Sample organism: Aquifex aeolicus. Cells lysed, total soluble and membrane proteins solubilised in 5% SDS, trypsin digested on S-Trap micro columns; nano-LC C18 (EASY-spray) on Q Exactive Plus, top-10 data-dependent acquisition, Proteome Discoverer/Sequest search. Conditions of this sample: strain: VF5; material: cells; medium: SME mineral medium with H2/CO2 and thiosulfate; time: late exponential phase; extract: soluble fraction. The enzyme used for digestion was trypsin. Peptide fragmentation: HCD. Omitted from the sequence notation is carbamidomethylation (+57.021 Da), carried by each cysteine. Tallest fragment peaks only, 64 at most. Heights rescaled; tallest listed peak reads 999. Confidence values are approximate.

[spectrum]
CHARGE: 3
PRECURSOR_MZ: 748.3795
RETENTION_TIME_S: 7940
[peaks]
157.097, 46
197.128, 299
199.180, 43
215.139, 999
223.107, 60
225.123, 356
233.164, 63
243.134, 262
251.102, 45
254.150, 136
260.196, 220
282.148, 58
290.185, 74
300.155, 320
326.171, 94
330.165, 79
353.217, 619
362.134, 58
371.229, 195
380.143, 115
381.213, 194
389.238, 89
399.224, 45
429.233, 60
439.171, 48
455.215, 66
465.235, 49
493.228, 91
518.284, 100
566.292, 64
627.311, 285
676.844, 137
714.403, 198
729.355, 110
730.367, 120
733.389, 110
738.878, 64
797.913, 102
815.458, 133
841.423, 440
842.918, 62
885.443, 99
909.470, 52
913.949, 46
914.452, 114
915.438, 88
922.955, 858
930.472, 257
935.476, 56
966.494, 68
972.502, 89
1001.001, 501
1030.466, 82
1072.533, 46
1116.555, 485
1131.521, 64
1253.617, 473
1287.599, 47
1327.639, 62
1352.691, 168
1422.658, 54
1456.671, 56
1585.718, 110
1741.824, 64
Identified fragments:
260.20  y2+ +IK
389.24  y3+ +E
518.28  y4+ +E
714.40  y6+ +PV
815.46  y7+ +T
930.47  y8+ +D
1116.56  y9+ +W
1253.62  y10+ +H
627.31  y10++
1352.69  y11+ +V
676.84  y11++
733.39  y12++ +I
797.91  y13++ +E
841.42  y14++ +S
922.96  y15++ +Y
1001.00  y17++ +GV
243.13  b2+ +EL
300.16  b3+ +G
399.22  b4+ +V
371.23  y3-H2O+
913.95  y15-H2O++
914.45  y15-NH3++
225.12  b2-H2O+
282.15  b3-H2O+
381.21  b4-H2O+
215.14  a2+
157.10  internal-GV
197.13  internal-PV
223.11  internal-YS-CO
251.10  internal-YS
326.17  internal-PVE
330.17  internal-SEI
362.13  internal-YSE-H2O
380.14  internal-YSE
429.23  internal-SEIV
439.17  internal-HWD
455.22  internal-PVEE
493.23  internal-YSEI
Putative peptide: ELGVYSEIVHWDTPVEEIK
ID confidence: 99%
Modifications: none
Explained intensity: 77%
Cleavages seen: 15 of 18
Source protein: GMP synthase [glutamine-hydrolyzing] (guaA, O66601)
Protein positions: 25-43
Observed mass: 2242.117 Da